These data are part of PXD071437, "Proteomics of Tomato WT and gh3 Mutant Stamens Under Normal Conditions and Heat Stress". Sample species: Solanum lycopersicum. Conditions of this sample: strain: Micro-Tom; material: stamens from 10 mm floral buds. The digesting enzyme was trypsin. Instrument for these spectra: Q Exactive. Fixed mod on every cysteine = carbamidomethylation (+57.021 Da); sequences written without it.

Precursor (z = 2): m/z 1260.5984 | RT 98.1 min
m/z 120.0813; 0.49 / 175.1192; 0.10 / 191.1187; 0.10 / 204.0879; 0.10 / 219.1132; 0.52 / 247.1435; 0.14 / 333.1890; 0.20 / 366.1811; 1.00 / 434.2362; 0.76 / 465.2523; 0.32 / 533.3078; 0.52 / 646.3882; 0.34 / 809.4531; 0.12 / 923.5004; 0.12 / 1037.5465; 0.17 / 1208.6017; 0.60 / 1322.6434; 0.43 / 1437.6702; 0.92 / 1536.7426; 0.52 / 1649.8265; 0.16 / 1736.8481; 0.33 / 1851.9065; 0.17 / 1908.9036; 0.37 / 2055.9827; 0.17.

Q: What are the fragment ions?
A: {"175.1192": "y1", "333.1890": "y3", "434.2362": "y4", "533.3078": "y5", "646.3882": "y6", "809.4531": "y7", "923.5004": "y8", "1037.5465": "y9", "1208.6017": "y11", "1322.6434": "y12", "1437.6702": "y13", "1536.7426": "y14", "1649.8265": "y15", "1736.8481": "y16", "1851.9065": "y17", "1908.9036": "y18", "2055.9827": "y19", "219.1132": "b2", "366.1811": "b3", "465.2523": "b4", "191.1187": "a2", "247.1435": "internal FV", "120.0813": "imm. F"}

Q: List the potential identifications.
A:
- AFFVFGDSLVDNGNNNYLVTSAR [0.90]

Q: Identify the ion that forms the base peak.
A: The ion b3 gives the peak at m/z 366.1811; it corresponds to the first 3 residues (AFF), charge 1+.

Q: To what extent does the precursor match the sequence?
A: The calculated value is m/z 1260.6113, and the resulting error is -10.3 ppm.

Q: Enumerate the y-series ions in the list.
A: y1, y3, y4, y5, y6, y7, y8, y9, y11, y12, y13, y14, y15, y16, y17, y18 and y19.